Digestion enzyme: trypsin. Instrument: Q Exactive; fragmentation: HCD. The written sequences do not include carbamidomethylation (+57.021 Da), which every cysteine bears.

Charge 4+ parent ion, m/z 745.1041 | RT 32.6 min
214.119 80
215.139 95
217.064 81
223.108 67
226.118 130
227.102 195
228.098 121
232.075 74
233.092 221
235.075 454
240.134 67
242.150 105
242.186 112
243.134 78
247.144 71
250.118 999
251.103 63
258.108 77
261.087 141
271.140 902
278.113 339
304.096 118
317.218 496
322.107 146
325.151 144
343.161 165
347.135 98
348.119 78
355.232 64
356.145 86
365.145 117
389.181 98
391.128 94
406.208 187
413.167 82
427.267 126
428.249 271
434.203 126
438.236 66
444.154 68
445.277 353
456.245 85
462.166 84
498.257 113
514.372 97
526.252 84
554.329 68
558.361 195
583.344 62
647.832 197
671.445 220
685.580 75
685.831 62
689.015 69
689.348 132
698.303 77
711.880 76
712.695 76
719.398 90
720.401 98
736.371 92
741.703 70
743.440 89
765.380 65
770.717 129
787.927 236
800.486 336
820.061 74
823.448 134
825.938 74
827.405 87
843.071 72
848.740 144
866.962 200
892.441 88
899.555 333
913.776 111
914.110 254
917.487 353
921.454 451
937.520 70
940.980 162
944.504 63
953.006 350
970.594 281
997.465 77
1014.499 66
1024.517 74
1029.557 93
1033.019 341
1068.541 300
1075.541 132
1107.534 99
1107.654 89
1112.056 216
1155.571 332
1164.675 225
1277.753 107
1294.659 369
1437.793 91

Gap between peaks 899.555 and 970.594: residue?
A difference of 71.039 is observed; it matches alanine (A), residue mass 71.037.

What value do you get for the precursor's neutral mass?
(m/z − 1.00728) × 4 = 2976.387 Da.

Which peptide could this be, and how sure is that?
- GVNYSM[+15.9949]SSACATSAHCIGHAVELIQLGK (confidence 99%)

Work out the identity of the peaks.
317.218 is y3 | 445.277 is y4 | 558.361 is y5 | 671.445 is y6 | 800.486 is y7 | 899.555 is y8 | 970.594 is y9 | 1107.654 is y10 | 554.329 is y10++ | 1164.675 is y11 | 1277.753 is y12 | 1437.793 is y13 | 719.398 is y13++ | 787.927 is y14++ | 823.448 is y15++ | 866.962 is y16++ | 917.487 is y17++ | 953.006 is y18++ | 1033.019 is y19++ | 689.015 is y19+++ | 1068.541 is y20++ | 712.695 is y20+++ | 1112.056 is y21++ | 741.703 is y21+++ | 1155.571 is y22++ | 770.717 is y22+++ | 848.740 is y24+++ | 271.140 is b3 | 434.203 is b4 | 427.267 is y4-H2O | 428.249 is y4-NH3 | 406.208 is a4 | 214.119 is internal VN | 215.139 is internal EL-CO | 217.064 is internal SM[+15.9949]-H2O | 223.108 is internal YS-CO | 232.075 is internal AC | 233.092 is internal YS-H2O | 235.075 is internal SM[+15.9949] | 242.150 is internal IQ | 243.134 is internal EL | 250.118 is internal NY-CO | 251.103 is internal YS | 278.113 is internal NY | 304.096 is internal SM[+15.9949]S-H2O | 322.107 is internal SM[+15.9949]S | 347.135 is internal NYS-H2O | 355.232 is internal LIQ | 365.145 is internal NYS | 689.348 is y19+++ isotope